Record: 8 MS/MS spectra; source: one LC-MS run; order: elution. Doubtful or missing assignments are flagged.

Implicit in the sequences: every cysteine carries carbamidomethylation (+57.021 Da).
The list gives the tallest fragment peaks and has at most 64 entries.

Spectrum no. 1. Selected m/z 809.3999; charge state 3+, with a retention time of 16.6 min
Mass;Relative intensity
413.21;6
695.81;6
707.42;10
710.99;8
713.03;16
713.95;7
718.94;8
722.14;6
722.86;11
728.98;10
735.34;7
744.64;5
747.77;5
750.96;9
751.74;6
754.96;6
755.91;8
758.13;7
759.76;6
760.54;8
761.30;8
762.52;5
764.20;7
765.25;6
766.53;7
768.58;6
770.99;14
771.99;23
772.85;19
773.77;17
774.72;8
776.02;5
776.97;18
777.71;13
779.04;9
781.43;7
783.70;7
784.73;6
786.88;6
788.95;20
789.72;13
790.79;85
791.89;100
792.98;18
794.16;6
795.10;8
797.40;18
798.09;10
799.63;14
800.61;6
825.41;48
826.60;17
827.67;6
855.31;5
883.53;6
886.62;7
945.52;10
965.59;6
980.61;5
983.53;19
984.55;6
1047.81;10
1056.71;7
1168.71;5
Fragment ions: y9 (825.41); y14 (1168.71); y18++ (770.99); y19++ +G (799.63); b10 (886.62); b18++ (750.96); b25++ (1056.71); y23-H2O++ (945.52); y19-H2O++ or y19-NH3++ (790.79); y11 or b11 (983.53); y9 M+1 (826.60)
Possible peptides:
1. SSESKPAAAGPSSTGGAGTPPASGTPAK (0.80)

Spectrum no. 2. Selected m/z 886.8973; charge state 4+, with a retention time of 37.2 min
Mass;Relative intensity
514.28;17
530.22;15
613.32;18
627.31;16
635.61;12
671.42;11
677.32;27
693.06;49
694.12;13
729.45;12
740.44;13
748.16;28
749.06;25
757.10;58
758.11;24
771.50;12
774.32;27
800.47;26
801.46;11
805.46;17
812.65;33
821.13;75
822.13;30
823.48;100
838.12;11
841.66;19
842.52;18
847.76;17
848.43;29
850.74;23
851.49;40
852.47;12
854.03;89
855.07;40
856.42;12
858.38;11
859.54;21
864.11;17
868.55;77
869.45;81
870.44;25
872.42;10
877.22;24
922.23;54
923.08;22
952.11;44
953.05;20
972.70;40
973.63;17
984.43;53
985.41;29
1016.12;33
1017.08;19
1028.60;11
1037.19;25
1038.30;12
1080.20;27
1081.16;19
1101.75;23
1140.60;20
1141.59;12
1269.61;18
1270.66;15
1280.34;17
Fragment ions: y7 (729.45); y11 (1140.60); y12 +E (1269.61); y13++ +D (693.06); y14++ +Q (757.10); y15++ +Q (821.13); y17++ +AM (922.23); y18++ +T (972.70); y19++ +E (1037.19); y20++ +E (1101.75); y23++ +PME (1280.34); y23+++ (854.03); b4 (514.28); b8 (984.43); b11++ +PME (671.42); b13++ +EE (800.47); b16++ +TAM (952.11); b17++ +Q (1016.12); b18++ +Q (1080.20); y6-NH3 (613.32); b8 M+1 (985.41); y11 M+1 (1141.59); y12 M+1 (1270.66)
Possible peptides:
1. RVEEPDEEPMEEETAMQQDEPQADVAQAGKR at M+2 (0.90)
Calculated monoisotopic mass: 3541.5573 Da
Stretches of unproven order: R1-E4, P5-E8, P9-E11, A15-M16, P21-D24, V25-R31

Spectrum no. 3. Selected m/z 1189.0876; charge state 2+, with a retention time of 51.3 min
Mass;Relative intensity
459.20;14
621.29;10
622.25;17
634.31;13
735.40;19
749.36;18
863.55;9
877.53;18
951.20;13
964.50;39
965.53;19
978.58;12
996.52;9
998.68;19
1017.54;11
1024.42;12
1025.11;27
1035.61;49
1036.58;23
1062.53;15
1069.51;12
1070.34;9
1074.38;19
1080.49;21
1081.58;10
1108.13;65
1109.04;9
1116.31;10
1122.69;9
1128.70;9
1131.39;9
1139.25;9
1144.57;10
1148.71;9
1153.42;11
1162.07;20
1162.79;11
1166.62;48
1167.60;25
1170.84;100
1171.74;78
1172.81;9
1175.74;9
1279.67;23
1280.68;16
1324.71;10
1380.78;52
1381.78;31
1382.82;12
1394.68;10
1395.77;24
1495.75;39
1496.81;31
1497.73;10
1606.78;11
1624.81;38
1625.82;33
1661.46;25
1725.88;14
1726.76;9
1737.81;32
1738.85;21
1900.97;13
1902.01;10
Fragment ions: y6 (634.31); y7 +D (749.36); y8 +K (877.53); y9 +S (964.50); y10 +A (1035.61); y11 +M (1166.62); y12 +L (1279.67); y13 +T (1380.78); y14 +D (1495.75); y15 +E (1624.81); y16 +L (1737.81); y17 +Y (1900.97); y17++ (951.20); b8 (996.52); y10-H2O (1017.54); y15-H2O (1606.78); b4-NH3 (459.20); b5-H2O (621.29); b5-NH3 (622.25); b6-NH3 (735.40); b7-H2O (863.55); b8-H2O (978.58); b9-NH3 (1080.49); b11-NH3 (1324.71); b12-H2O (1394.68); b12-NH3 (1395.77); b15-NH3 (1725.88); a9 (1069.51); y9 M+1 (965.53); y10 M+1 (1036.58); b9-NH3 M+1 (1081.58); y11 M+1 (1167.60); y12 M+1 (1280.68); y13 M+1 (1381.78); y14 M+1 (1496.81); y15 M+1 (1625.82); b15-NH3 M+1 (1726.76); y16 M+1 (1738.85); y17 M+1 (1902.01)
Possible peptides:
1. QTVFYLEDTLMASKDETISGK at M+1 (0.99)
Calculated monoisotopic mass: 2375.1566 Da
Stretches of unproven order: Q1-F4, E16-K21

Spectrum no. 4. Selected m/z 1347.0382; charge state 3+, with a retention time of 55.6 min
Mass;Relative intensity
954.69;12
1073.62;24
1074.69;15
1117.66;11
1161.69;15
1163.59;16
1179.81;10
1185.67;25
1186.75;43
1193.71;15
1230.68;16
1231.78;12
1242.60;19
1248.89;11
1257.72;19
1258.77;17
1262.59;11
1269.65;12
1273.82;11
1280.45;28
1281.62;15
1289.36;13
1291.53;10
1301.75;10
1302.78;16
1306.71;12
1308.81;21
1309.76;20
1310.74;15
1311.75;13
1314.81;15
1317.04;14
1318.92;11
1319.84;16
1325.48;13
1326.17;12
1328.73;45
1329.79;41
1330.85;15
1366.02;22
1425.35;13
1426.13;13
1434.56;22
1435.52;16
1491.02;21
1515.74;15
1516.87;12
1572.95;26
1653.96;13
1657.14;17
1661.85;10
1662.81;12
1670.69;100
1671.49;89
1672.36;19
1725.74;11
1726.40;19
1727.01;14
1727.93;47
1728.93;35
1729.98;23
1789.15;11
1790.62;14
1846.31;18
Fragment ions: y8 (954.69); y9 +Y (1117.66); y10 +L (1230.68); y12 +WV (1515.74); y14 +PD (1727.93); y19++ (1186.75); y21++ +SS (1273.82); y23++ +PS (1366.02); y24++ +H (1434.56); y25++ +I (1491.02); y28++ +PVY (1670.69); y31+++ +EQQ (1242.60); b30++ (1789.15); y10 M+1 (1231.78); y12 M+1 (1516.87); y14 M+1 (1728.93)
Possible peptides:
1. TVIEQQPVYIHPSSSLFQQQPDWVLYHELILTTK at M+1 (0.55)
2. TVIEQQPVYIHPSSSLFQ[Deamidated]QQPDWVLYHELILTTK (0.10)
3. TVIEQQPVYIHPSSSLFQQQ[Deamidated]PDWVLYHELILTTK (0.05)
4. TVIEQQPVYIHPSSSLFQQ[Deamidated]QPDWVLYHELILTTK (0.05)

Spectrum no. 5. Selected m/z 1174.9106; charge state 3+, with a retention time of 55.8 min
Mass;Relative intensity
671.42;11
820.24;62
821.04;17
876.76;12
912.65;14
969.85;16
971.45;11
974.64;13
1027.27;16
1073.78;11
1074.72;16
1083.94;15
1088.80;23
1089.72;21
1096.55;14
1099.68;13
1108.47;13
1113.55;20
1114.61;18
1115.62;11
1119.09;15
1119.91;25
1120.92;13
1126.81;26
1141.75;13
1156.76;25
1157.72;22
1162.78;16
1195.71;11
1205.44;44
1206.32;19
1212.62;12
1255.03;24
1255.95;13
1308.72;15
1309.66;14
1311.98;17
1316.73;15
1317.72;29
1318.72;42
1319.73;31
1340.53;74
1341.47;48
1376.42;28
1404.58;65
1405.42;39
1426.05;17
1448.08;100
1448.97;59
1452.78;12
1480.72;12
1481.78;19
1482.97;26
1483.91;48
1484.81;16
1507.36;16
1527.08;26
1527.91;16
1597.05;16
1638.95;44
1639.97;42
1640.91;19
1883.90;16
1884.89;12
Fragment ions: y8 (971.45); y9 +Q (1099.68); y11++ +EL (671.42); y14 +PLS (1638.95); y14++ (820.24); y15++ +L (876.76); y18++ +DDA (1027.27); y19++ +L (1083.94); y20++ +A (1119.09); y22++ +GD (1205.44); y23++ +V (1255.03); y26++ +AGN[Deamidated] (1376.42); y27++ +G (1404.58); y28++ +S (1448.08); y29++ +A (1483.91); b33++ (1597.05); y10-NH3 (1195.71); b14-H2O (1096.55); y10 or b27++ (1212.62); b29++ or y25++ (1340.53); y14 M+1 (1639.97)
Possible peptides:
1. GSGGPNSASGAGN[Deamidated]VGDALDDALPLSELQQVYHLPSK (0.45)
2. GSGGPNSASGAGNVGDALDDALPLSELQQVYHLPSK at M+1 (0.35)
3. GSGGPNSASGAGNVGDALDDALPLSELQ[Deamidated]QVYHLPSK (0.05)

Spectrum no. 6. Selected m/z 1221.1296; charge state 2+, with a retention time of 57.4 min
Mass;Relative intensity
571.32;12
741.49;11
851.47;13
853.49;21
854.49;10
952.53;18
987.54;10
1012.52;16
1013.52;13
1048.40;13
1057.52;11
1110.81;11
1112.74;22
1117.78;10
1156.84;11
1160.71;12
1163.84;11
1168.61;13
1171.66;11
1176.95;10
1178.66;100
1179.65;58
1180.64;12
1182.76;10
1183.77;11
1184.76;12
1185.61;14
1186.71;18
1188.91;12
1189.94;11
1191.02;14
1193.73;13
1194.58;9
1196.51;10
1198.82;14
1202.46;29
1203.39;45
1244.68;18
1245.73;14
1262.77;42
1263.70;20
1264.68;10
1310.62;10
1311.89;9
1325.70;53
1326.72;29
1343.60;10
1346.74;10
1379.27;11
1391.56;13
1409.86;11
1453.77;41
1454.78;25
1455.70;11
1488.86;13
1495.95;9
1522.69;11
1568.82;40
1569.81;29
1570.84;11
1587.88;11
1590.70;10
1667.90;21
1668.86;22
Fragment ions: y9 (853.49); y10 +V (952.53); y12 +PE (1178.66); y13 +F (1325.70); y14 +K (1453.77); y15 +D (1568.82); y16 +V (1667.90); b9 (987.54); b11 +KF (1262.77); b13 +PE (1488.86); b14 +V (1587.88); b11-H2O (1244.68); y12 M+1 (1179.65); b11 M+1 (1263.70); y13 M+1 (1326.72); y14 M+1 (1454.78); y15 M+1 (1569.81); y16 M+1 (1668.86)
Possible peptides:
1. MTILNSLVDKFPEVGEAFASGSK at M+1 (0.90)
Calculated monoisotopic mass: 2439.2356 Da
Stretches of unproven order: M1-L7, P12-E13, G15-K23

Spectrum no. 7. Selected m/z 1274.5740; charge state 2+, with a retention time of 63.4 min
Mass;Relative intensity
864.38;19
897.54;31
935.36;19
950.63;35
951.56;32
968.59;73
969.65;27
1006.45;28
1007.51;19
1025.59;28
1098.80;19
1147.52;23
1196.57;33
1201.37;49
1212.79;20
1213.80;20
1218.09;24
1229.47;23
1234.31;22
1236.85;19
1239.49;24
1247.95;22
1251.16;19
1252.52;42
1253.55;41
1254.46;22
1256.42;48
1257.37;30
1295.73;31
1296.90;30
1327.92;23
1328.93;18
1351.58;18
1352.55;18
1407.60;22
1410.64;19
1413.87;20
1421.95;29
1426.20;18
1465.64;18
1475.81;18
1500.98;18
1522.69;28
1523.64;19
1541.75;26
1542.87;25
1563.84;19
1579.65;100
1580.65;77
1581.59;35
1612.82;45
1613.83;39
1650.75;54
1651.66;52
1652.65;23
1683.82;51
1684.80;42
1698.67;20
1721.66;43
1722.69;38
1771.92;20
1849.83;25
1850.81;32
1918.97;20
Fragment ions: y7 (864.38); y8 +A (935.36); y9 +A (1006.45); y11 +DM (1252.52); y12 +V (1351.58); y13 +N (1465.64); y14 +G (1522.69); y15 +G (1579.65); y16 +A (1650.75); y17 +A (1721.66); y18 +Q (1849.83); b9 (897.54); b10 +A (968.59); b11 +G (1025.59); b13 +GN (1196.57); b14 +V (1295.73); b15 +D (1410.64); b16 +M (1541.75); b17 +A (1612.82); b18 +A (1683.82); b10-H2O (950.63); b10 M+1 (969.65); y11 M+1 (1253.55); b14 M+1 (1296.90); y12 M+1 (1352.55); y14 M+1 (1523.64); b16 M+1 (1542.87); y15 M+1 (1580.65); b17 M+1 (1613.83); y16 M+1 (1651.66); b18 M+1 (1684.80); y17 M+1 (1722.69); y18 M+1 (1850.81)
Possible peptides:
1. NTAVQALQAAGGNVDMAASFMFDMS at M+1 (0.99)
Calculated monoisotopic mass: 2546.1240 Da
Stretches of unproven order: N1-L7, S19-S25

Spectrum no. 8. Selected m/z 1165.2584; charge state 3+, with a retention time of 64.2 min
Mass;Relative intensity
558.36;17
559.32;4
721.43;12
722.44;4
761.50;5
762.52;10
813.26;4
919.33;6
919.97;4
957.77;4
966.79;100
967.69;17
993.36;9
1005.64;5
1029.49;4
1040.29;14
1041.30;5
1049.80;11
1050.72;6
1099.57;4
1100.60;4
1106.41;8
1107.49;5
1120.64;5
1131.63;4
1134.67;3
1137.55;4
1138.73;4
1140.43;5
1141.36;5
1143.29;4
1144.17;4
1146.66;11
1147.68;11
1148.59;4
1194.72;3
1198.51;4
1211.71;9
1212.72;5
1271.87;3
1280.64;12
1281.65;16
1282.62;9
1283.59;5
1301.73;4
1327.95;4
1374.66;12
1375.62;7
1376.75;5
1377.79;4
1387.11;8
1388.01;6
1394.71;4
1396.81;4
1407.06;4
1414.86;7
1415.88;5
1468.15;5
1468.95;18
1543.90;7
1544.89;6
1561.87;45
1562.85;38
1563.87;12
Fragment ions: y5 (558.36); y6 +Y (721.43); y11 (1137.55); y12 +G (1194.72); y13 +S (1281.65); y21++ (966.79); y22++ +F (1040.29); b12 (1301.73); b13 +L (1414.86); b14 +F (1561.87); b13-H2O (1396.81); b14-H2O (1543.90); y5 M+1 (559.32); y6 M+1 (722.44); y13 M+1 (1282.62); b13 M+1 (1415.88); b14 M+1 (1562.85)
Possible peptides:
1. VLSQGLLQLFDSLFPPLASGAGSGGGCAAYPNTAR at M+1 (0.90)
Calculated monoisotopic mass: 3491.7507 Da
Stretches of unproven order: V1-S12, P15-G22, G25-A29, P31-R35

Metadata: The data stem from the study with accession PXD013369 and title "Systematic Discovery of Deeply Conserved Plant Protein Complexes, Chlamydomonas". Source species: Chlamydomonas reinhardtii. The proteins were cleaved with trypsin. Acquired with CID fragmentation. Fragments were measured at unit resolution, so match them within 0.5 m/z.